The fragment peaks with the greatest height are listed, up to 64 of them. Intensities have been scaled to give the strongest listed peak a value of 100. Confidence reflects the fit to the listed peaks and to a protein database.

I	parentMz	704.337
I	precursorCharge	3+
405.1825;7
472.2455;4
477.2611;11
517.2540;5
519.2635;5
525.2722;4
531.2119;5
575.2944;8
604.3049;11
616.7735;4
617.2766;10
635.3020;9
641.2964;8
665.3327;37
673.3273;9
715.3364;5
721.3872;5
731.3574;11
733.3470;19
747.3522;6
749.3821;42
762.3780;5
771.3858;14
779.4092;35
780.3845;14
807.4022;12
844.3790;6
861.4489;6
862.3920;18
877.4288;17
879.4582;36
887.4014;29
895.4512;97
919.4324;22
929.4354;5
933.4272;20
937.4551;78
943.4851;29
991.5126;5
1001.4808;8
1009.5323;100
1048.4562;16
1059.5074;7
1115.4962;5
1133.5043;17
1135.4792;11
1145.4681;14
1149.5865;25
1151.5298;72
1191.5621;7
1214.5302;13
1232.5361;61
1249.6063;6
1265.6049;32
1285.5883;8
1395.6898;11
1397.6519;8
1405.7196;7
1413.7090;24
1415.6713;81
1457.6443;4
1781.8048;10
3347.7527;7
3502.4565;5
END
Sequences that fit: {"SHVIVDEVPSDAEESAAEAR": 0.90}
Modified residues: none
Monoisotopic mass: 2109.9815 Da
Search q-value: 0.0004
Protein match: Ferredoxin (CD630_15951, F3Y633)
Residues: 32-51
Species: Clostridioides difficile
Residues whose order the peaks leave open: S1-E7, S15-R20
What each peak is: y6 = 604.3049 | y12++ = 616.7735 | y7-H2O = 715.3364 | y7 = 733.3470 | b7-H2O = 762.3780 | b7 = 780.3845 | y8-H2O = 844.3790 | b8-H2O = 861.4489 | y8 = 862.3920 | b8 = 879.4582 | y9 = 933.4272 | y10 = 1048.4562 | y11 = 1135.4792 | y12-H2O = 1214.5302 | y12 = 1232.5361 | b12 = 1249.6063

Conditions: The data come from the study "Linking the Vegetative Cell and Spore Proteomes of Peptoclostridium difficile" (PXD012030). Sample: Clostridioides difficile 630. Sample details: strain: 630; method: 15N metabolic labelling; ZIC-HILIC fractionation; nanoLC FT-ICR MS/MS. Digestion was done with trypsin.